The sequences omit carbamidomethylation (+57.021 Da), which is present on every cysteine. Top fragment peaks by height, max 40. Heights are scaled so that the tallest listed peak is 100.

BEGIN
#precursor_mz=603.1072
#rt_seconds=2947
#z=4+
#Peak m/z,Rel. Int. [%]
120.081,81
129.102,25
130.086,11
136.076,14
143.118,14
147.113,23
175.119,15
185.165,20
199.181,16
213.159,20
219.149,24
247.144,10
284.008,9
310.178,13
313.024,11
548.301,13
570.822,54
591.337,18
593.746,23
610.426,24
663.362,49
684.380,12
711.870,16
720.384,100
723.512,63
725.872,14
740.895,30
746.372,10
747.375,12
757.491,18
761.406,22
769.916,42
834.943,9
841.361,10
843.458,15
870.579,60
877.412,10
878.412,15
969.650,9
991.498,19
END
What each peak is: 147.113 (y1 +K) | 548.301 (y5) | 570.822 (y10^2) | 663.362 (y12^2 +GQ) | 720.384 (y13^2 +N) | 769.916 (y14^2 +V) | 843.458 (y15^2 +F) | 129.102 (y1-18) | 130.086 (y1-17) | 711.870 (y13-17^2) | 761.406 (y14-17^2) | 834.943 (y15-17^2) | 219.149 (internal FV-28) | 247.144 (internal FV) | 120.081 (imm F)
Putative peptide: (ac)-ILKLTLFVNGQPRPLESSQVK (prob. 0.90)
PTMs: acetylation on the N-terminus; Molecular formula: C110H185N29O31; Monoisotopic mass: 2408.3791 Da; Error: +8.5 ppm; Backbone bonds with an ion: 7 of 20

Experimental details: Derived from Homo sapiens. The protease here was trypsin. MS2 fragmentation method: HCD.